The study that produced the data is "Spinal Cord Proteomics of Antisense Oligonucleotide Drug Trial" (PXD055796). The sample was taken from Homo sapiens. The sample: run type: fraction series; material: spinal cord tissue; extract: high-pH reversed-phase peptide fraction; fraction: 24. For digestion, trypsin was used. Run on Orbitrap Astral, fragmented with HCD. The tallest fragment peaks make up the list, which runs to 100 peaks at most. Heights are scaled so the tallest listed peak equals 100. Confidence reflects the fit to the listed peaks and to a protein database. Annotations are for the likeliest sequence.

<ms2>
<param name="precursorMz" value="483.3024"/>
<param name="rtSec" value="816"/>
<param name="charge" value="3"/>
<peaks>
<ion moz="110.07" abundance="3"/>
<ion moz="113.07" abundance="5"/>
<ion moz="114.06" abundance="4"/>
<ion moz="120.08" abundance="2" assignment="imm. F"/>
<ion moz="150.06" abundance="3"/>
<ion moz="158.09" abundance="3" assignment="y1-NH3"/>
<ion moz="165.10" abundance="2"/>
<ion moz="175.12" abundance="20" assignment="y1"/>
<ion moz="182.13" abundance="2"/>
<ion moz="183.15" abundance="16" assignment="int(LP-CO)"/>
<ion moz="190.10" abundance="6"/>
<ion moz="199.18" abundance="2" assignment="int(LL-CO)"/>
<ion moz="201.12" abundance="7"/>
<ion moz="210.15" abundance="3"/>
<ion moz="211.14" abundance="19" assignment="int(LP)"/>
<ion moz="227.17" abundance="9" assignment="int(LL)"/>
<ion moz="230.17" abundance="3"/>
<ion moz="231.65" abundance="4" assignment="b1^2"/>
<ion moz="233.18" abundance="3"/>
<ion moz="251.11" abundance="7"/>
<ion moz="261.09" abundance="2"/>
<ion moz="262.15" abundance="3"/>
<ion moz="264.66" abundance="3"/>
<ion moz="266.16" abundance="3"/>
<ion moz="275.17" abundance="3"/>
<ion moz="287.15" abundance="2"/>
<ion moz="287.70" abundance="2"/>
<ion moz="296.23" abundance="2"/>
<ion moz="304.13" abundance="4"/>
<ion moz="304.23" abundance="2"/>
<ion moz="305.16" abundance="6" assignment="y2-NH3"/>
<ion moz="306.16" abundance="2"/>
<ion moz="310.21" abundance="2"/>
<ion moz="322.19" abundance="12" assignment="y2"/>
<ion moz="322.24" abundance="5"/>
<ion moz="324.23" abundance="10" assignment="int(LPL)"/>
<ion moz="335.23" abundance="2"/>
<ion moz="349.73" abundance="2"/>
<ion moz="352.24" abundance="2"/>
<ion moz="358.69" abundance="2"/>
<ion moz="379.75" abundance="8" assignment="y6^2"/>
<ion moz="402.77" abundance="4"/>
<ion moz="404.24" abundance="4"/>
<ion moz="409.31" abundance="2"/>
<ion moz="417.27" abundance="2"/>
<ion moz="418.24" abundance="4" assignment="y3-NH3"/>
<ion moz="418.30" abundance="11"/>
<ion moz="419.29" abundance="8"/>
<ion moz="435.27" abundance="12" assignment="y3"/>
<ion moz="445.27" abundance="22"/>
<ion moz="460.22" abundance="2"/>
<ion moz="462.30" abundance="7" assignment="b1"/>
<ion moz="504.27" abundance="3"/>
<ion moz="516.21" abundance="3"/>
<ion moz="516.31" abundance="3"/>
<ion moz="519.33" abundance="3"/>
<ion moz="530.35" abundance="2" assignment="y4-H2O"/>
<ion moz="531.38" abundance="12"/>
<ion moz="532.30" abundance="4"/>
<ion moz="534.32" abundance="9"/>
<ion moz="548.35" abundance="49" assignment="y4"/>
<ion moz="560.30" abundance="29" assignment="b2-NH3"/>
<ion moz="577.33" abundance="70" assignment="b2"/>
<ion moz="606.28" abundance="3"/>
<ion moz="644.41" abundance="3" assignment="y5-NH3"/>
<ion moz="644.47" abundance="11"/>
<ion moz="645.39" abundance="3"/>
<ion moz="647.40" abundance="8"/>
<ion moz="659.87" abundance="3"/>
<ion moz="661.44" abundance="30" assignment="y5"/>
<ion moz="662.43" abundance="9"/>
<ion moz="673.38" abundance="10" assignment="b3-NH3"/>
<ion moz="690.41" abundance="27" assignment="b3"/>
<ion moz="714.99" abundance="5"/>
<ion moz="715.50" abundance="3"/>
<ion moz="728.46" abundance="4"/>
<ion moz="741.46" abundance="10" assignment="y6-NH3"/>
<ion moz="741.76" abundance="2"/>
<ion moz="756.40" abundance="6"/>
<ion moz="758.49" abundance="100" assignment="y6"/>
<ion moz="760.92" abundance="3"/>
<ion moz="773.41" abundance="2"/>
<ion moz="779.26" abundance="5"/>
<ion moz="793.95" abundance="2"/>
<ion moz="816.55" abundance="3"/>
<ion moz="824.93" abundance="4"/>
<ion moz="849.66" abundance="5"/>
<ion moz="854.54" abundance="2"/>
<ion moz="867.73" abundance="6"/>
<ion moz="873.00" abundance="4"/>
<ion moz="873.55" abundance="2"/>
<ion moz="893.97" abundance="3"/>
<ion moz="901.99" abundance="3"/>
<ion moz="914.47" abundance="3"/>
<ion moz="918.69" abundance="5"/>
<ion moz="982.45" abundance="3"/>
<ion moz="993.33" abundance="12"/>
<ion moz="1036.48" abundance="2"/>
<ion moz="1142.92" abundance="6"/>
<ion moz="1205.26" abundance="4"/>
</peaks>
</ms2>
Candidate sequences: {"[TMTpro]-R[Deamidated]DLPLLLFR": "high"}
Modifications: a TMTpro tag on the N-terminus and citrullination on R1; Chemical formula: C62[13C]7H115N15[15N]2O16; Precursor mass error: -2.0 ppm; Measured neutral mass: 1446.885 Da